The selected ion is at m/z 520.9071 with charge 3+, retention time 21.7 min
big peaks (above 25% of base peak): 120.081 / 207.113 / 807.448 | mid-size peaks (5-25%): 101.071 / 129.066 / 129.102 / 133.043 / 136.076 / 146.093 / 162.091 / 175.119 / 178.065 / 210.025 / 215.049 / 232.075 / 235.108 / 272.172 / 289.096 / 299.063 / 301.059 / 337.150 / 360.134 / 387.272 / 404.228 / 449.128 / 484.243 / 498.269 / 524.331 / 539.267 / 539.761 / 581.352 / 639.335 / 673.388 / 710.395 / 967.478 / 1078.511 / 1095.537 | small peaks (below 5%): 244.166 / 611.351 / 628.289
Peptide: SFAC(cam)QC(cam)PEGHVLR
Probability: 99%
Runners-up: none close
PTMs: carbamidomethylation on C4 and carbamidomethylation on C6
Molecular formula: C65H101N21O20S2
Cleavages seen: 10 of 12
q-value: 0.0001
Protein match: Matrilin-2 (MATN2, O00339)
Protein positions: 505-517
Protein's organism: Homo sapiens
Neutral mass: 1559.699 Da
Matched peaks:
mz,ion
175.119,y1 +R
387.272,y3 +VL
524.331,y4 +H
581.352,y5 +G
710.395,y6 +E
807.448,y7 +P
404.228,y7(2+)
967.478,y8 +C(cam)
484.243,y8(2+)
1095.537,y9 +Q
628.289,y10(2+) +C(cam)
235.108,b2 +SF
1078.511,y9-NH3
539.267,y9-H2O(2+)
539.761,y9-NH3(2+)
207.113,a2
232.075,internal-AC(cam)
289.096,internal-C(cam)Q
360.134,internal-AC(cam)Q
449.128,internal-C(cam)QC(cam)
101.071,Q immonium
120.081,F immonium
133.043,C(cam) immonium

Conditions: Species: Homo sapiens. The digesting enzyme was trypsin. Spectra from Q Exactive.